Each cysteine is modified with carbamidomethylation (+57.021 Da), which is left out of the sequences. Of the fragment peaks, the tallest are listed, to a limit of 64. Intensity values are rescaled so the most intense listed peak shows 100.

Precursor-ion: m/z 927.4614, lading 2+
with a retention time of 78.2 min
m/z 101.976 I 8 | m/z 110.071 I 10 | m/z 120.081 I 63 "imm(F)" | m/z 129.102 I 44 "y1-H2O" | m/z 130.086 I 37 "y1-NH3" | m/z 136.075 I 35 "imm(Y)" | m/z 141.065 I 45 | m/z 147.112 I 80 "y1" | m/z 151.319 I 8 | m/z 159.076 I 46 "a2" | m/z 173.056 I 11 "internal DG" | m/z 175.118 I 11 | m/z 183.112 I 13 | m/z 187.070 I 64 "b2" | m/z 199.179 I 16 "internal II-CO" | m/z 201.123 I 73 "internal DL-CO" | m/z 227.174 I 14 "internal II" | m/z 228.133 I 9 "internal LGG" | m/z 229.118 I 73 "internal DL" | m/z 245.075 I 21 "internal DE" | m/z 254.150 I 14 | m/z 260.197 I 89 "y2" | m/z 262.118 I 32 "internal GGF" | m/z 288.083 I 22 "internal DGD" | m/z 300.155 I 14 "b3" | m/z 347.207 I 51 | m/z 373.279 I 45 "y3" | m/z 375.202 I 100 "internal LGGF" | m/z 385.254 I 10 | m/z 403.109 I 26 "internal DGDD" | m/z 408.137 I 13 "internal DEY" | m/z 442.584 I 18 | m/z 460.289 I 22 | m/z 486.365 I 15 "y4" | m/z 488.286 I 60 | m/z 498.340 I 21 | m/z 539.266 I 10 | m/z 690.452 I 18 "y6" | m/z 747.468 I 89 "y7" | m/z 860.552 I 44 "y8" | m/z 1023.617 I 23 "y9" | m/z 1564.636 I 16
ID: ADLDGDDEYLGGFIILK
Posterior probability: 0.99
PTMs: none | Mass error: -0.7 ppm | Share of listed intensity explained: 78% | Bond coverage: 10 of 16 | Protein match: Chemotaxis protein CheW (HMPREF9195_01884, A0AA87NQJ6) | Protein positions: 71-87 | Precursor neutral mass: 1852.908 Da | Residues the ladder does not order: A1-D2, D4-E8, G12-F13

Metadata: Sample details: material: cell pellet. The protease used was trypsin. Instrument = Q Exactive.